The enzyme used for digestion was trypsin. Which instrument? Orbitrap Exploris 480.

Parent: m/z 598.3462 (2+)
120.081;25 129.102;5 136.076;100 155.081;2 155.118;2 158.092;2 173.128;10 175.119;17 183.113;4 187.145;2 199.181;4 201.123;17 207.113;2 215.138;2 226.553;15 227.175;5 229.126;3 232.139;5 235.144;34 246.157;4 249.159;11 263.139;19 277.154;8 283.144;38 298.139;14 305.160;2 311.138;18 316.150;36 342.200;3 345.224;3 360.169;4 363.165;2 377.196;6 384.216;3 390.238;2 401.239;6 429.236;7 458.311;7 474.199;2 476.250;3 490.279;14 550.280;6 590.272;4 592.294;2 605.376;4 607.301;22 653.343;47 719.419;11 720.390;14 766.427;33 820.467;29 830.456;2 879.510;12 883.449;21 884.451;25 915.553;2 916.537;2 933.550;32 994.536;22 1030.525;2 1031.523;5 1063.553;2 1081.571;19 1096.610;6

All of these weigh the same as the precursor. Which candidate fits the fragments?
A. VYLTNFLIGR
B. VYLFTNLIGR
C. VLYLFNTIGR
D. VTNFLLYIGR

The answer is VYLTNFLIGR, option A.

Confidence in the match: 0.99
Annotated peaks:
Imm-F: 120.081
Imm-Y: 136.076
y1-NH3: 158.092
y1: 175.119
y2: 232.139
a2: 235.144
b2: 263.139
y3: 345.224
internal TNF: 363.165
y4: 458.311
internal LTNF: 476.250
y5: 605.376
y6: 719.419
y7: 820.467
y8: 933.550
y9: 1096.610
Likely co-fragmented peptide: LSDLLYIMAR, charge 2, m/z 597.83; its peaks: b2 201.123, y2 246.157, b3 316.150, y3 377.196, b4 429.236, y4 490.279, y5 653.343, y6 766.427, y7 879.510, y8 994.536, y9 1081.571